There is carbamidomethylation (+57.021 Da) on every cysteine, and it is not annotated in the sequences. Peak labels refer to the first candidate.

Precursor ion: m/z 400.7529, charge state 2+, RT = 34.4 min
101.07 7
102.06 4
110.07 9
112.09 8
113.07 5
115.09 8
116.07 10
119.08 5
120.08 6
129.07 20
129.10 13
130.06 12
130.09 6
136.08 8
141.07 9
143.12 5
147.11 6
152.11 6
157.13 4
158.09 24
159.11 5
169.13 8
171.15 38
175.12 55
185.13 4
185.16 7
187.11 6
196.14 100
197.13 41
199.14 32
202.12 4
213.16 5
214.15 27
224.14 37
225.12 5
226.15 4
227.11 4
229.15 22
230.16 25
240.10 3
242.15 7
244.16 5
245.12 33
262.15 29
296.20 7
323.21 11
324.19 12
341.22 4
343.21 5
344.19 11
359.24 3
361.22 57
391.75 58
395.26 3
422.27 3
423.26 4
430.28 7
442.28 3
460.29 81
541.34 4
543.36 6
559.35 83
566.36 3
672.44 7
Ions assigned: 175.12 [y1]; 262.15 [y2]; 361.22 [y3]; 460.29 [y4]; 559.35 [y5]; 672.44 [y6]; 242.15 [b2]; 341.22 [b3]; 158.09 [y1-NH3]; 245.12 [y2-NH3]; 343.21 [y3-H2O]; 344.19 [y3-NH3]; 442.28 [y4-H2O]; 541.34 [y5-H2O]; 224.14 [b2-H2O]; 225.12 [b2-NH3]; 323.21 [b3-H2O]; 324.19 [b3-NH3]; 422.27 [b4-H2O]; 423.26 [b4-NH3]; 101.07 [a1]; 214.15 [a2]; 391.75 [p-H2O(2+)]; 159.11 [int(VS-CO)]; 171.15 [int(VV-CO)]; 185.16 [int(LV-CO)]; 187.11 [int(VS)]; 199.14 [int(VV)]; 213.16 [int(LV)]; 112.09 [imm(R-NH3)]
Top candidate: QLVVVSR
Est. probability: 0.99
Modifications: none; Share of listed intensity explained: 64%; Bonds covered: 6 of 6; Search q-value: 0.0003

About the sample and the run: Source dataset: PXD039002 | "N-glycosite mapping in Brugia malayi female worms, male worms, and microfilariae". The biological source of the sample is Brugia malayi. Worm lysis in SDS/DTT, FASP trypsin digestion, optional Fbs1-GYR N-glycopeptide enrichment, PNGase F deglycosylation in 18O water; nanoLC C18 (Aurora 25 cm) 180 min gradient, Q Exactive, top-10 stepped-energy HCD, technical triplicates. Conditions of this sample: material: microfilariae; time: microfilariae; treatment: PNGase F deglycosylation in 18O water; extract: total tryptic peptides (no enrichment). Peptides were produced with trypsin as the protease. Instrument = Q Exactive; fragmentation = HCD.